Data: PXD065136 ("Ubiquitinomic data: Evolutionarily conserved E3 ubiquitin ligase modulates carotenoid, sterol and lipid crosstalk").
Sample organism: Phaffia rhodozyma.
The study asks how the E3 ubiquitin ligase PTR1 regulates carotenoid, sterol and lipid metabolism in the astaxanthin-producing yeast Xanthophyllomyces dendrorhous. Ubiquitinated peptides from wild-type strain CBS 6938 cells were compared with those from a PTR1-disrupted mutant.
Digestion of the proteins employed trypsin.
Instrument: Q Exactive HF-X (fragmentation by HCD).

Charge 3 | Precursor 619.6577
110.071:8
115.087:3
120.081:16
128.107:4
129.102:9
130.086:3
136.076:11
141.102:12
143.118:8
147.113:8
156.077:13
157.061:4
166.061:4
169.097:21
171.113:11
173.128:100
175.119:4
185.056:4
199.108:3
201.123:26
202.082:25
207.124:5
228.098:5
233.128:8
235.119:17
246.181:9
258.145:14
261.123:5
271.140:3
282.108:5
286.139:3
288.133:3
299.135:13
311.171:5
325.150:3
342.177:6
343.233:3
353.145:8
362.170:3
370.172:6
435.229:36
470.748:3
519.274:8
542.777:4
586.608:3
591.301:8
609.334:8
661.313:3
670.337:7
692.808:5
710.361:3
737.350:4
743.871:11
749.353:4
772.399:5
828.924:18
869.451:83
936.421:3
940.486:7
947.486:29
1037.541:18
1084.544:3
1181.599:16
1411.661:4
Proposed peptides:
1. TVGLFSAPHPITC[+57.0215]TEVK - 99%
Modified residues: carbamidomethylation on C13
Chemical formula: C83H133N21O25S
Calculated monoisotopic mass: 1855.9502 Da
Bonds covered: 10 of 16
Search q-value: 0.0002
Observed mass: 1855.951 Da
Peak labels: {"110.07": "imm. H", "120.08": "imm. F", "129.10": "y1-H2O", "130.09": "y1-NH3", "141.10": "internal-AP-CO", "143.12": "internal-GL-CO", "147.11": "y1", "169.10": "internal-AP", "171.11": "internal-GL", "173.13": "a2", "201.12": "b2", "207.12": "internal-PH-CO", "235.12": "internal-PH", "246.18": "y2", "258.15": "b3", "542.78": "y9^2", "591.30": "y10^2", "670.34": "y12^2", "737.35": "y6", "743.87": "y13^2", "828.92": "y15^2", "869.45": "y16-H2O^2", "947.49": "y8", "1084.54": "y9", "1181.60": "y10"}
Another precursor seems to contribute: SNPAPYSSFLR [z=2] - y1 175.12, b2 202.08, b3 299.14, b4 370.17, y5 609.33, y6 772.40, y8 940.49, y9 1037.54